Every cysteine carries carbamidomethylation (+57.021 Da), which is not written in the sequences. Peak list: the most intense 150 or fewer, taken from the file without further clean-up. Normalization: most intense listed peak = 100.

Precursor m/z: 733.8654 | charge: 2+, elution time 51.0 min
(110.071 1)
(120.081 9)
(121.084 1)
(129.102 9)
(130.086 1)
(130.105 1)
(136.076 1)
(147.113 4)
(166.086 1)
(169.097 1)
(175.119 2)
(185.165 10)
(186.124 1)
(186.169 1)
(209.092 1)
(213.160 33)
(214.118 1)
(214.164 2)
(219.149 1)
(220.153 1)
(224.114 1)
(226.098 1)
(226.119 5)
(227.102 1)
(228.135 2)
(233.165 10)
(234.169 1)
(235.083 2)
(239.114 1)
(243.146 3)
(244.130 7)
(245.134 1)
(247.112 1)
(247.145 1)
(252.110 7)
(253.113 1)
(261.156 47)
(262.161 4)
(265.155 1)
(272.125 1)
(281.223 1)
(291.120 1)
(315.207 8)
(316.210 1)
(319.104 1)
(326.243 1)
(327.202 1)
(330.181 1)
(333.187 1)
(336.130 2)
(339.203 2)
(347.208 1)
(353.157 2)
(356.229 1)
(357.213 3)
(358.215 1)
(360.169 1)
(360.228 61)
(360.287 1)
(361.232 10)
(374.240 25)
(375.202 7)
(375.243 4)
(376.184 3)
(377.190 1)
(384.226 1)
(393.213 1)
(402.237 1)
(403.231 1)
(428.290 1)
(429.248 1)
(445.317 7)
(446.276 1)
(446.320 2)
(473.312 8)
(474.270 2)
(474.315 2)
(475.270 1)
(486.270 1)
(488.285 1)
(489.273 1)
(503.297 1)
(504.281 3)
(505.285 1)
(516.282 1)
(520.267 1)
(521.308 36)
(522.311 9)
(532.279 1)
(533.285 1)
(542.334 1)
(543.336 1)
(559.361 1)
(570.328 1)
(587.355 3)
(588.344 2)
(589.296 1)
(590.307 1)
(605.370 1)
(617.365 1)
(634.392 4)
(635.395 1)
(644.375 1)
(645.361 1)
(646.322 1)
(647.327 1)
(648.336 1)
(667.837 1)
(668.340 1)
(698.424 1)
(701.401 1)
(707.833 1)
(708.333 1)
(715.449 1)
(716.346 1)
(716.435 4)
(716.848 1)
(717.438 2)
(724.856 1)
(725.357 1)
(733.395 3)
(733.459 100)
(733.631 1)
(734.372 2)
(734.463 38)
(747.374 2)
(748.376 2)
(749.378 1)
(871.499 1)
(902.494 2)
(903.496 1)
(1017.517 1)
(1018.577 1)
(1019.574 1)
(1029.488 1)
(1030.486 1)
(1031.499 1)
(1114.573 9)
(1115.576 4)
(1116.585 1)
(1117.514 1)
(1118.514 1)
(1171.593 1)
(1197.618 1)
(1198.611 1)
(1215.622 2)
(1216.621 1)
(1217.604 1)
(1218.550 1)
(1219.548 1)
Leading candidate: NHTPDSVALELDR
Chance of being right: 0.90
PTMs: none
Theoretical neutral mass: 1465.7161 Da
Precursor error: +0.1 ppm
Share of listed intensity explained: 7%
Cleavages seen: 8 of 12
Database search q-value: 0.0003
Source protein: cysteine desulfurase (GQ588_12655, A0A857DLF7)
Position in protein: 312-324
Organism: Dehalobacter restrictus
Interpreted peaks: 1114.573 = y_10 | 252.110 = b_2 | 1115.576 = y_10+i | 1215.622 = y_11 | 235.083 = b_2-NH3 | 353.157 = b_3 | 175.119 = y_1 | 336.130 = b_3-NH3 | 902.494 = y_8 | 1216.621 = y_11+i | 645.361 = y_5 | 110.071 = immonium H | 1116.585 = y_10+2i | 724.856 = p-H2O(2+) | 903.496 = y_8+i | 1197.618 = y_11-H2O | 725.357 = p-H2O(2+)+i | 589.296 = b_11(2+) | 253.113 = b_2+i | 667.837 = y_12-H2O(2+) | 1198.611 = y_11-H2O+i | 403.231 = y_3 | 1017.517 = y_9 | 668.340 = y_12-H2O(2+)+i | 224.114 = a_2

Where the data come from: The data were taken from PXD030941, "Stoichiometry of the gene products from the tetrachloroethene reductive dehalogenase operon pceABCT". The analysed material came from Dehalobacter restrictus. Sonication lysis, ultracentrifugation into soluble and membrane fractions, RapiGest, reduction/alkylation, Trypsin/LysC digestion, C18 stage tip; nanoLC C18 150 min gradient on Orbitrap Exploris 480, DDA top10 HCD. Enzymatic digestion was performed using trypsin. Fragment spectra were generated by HCD and measured on Orbitrap Exploris 480.